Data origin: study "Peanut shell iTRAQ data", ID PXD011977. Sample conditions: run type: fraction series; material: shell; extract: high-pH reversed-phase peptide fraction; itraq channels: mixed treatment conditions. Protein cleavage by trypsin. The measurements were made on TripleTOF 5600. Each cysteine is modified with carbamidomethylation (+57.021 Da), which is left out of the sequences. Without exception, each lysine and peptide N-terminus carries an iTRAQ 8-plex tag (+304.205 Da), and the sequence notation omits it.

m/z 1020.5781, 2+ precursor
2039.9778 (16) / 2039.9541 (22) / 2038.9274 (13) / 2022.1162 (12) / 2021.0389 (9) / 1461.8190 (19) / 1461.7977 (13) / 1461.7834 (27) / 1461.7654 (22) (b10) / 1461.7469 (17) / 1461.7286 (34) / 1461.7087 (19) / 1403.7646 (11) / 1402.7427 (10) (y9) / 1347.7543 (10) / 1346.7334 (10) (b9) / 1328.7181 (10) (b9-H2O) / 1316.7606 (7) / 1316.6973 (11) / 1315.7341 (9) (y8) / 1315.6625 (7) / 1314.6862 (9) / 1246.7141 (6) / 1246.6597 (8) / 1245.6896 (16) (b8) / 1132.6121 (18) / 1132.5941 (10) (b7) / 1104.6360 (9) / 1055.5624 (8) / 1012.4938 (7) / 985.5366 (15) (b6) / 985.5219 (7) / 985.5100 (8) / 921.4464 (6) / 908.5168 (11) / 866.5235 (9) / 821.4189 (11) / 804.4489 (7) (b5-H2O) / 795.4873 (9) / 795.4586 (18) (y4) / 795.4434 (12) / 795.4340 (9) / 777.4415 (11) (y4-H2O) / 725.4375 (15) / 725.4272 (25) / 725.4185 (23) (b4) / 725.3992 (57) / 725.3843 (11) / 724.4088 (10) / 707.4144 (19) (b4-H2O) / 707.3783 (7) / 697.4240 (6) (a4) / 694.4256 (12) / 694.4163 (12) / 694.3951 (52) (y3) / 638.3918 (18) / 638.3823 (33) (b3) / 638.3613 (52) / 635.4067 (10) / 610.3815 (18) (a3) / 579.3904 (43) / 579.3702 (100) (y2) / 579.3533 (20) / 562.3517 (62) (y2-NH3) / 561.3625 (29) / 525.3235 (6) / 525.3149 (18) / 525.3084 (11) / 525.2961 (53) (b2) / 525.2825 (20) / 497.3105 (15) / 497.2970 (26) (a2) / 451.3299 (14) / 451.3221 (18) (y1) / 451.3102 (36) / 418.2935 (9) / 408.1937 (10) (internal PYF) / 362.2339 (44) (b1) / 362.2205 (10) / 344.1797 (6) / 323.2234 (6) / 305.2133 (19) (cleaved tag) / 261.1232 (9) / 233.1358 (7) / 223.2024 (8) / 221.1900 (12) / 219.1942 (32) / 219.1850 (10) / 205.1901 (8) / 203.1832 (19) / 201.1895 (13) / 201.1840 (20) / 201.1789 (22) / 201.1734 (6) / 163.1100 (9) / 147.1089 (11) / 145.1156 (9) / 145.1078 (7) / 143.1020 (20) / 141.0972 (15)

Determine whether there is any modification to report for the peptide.
No, none to report.

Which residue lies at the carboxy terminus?
K = lysine.

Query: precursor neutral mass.
2039.142 Da, which is the difference m/z − 1.00728 multiplied by 2.

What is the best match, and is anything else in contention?
- GYISPYFITDQK: 0.99

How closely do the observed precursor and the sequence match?
The mass error is +11.1 ppm, as the calculated m/z is 1020.5667.